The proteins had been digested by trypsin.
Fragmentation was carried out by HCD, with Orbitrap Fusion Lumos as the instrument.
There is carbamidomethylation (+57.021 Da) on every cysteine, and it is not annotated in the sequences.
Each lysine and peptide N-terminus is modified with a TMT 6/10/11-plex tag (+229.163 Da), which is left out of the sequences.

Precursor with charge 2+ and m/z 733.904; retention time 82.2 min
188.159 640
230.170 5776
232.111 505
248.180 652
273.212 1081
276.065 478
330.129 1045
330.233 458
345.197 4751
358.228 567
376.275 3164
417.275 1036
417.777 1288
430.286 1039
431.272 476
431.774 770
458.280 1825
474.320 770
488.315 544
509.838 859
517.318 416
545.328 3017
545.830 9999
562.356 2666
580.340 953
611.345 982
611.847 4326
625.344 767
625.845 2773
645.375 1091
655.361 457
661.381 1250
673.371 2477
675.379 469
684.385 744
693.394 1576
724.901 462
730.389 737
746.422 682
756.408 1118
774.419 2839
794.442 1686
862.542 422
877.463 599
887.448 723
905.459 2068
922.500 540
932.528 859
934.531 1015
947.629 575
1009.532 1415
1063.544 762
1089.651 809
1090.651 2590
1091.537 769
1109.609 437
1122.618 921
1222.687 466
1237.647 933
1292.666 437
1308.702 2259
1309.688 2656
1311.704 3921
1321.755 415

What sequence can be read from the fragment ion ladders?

The uncharged mass of the precursor at m/z 733.904 (2+) is 1465.793 Da.

Stepping through the y ions from the C-terminus, beginning from water plus a proton (19.018):
y1 376.275: +357.257 = K(+229.16)
y2 562.356: +186.081 = W
y3 693.394: +131.038 = M
y4 794.442: +101.048 = T
y5 922.500: +128.058 = Q
y6 1009.532: +87.032 = S
y7 1122.618: +113.086 = L/I
From the final y ion to the whole peptide (MH+): 344.18 = D with the terminal +229.16

We read the b series from the N-terminus, starting from a proton (1.007):
b1 345.197: +344.190 = D with the terminal +229.16
b2 458.280: +113.083 = L/I
b4 673.371: +215.091 = perhaps N + T, or Q + S (order unknown)
b5 774.419: +101.048 = T
b6 905.459: +131.040 = M
b7 1091.537: +186.078 = W
End of the b ladder to MH+ - H2O: 357.25 = K(+229.16)

The matched peptide is DLSQTMWK, calculated mass 1465.800 Da. The steps do not tell L from I, so the letters chosen there are not shown by the ladders.

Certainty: 99%
Explained peaks: [(230.170, "intact tag"), (345.197, "b1"), (376.275, "y1"), (430.286, "a2"), (458.280, "b2"), (517.318, "a3"), (545.328, "y2-NH3"), (562.356, "y2"), (645.375, "a4"), (655.361, "b4-H2O"), (673.371, "b4"), (675.379, "y3-H2O"), (693.394, "y3"), (724.901, "p-H2O++"), (746.422, "a5"), (756.408, "b5-H2O"), (774.419, "b5"), (794.442, "y4"), (877.463, "a6"), (887.448, "b6-H2O"), (905.459, "b6"), (922.500, "y5"), (1009.532, "y6"), (1063.544, "a7"), (1091.537, "b7"), (1122.618, "y7")]